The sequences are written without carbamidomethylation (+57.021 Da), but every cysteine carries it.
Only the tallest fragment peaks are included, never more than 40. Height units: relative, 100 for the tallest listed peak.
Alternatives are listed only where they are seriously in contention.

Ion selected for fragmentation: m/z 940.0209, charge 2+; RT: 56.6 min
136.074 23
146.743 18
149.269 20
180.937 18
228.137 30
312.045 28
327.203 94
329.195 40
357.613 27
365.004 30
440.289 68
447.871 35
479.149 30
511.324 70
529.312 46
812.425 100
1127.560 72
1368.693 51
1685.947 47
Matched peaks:
329.195 → y3 +GPR
529.312 → y5 +SL
812.425 → y8 +PAD
1127.560 → y11 +DSL
1368.693 → y14 +AGL
327.203 → b3 +(carb)-LGL
440.289 → b4 +L
511.324 → b5 +A
Rank 1: (carb)-LGLLAAGLDSLPADSLGPR
Confidence in the match: 40%
Runners-up: none found
Measured neutral mass: 1878.027 Da

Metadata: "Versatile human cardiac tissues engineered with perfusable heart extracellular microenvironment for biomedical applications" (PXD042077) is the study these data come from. The specimen is from Sus scrofa domesticus. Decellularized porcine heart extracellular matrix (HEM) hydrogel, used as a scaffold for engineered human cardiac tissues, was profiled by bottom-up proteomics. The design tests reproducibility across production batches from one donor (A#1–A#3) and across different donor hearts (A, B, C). Recorded for this sample: material: decellularized heart extracellular matrix hydrogel. Cleaved with trypsin. Run on Q Exactive HF, fragmented with HCD.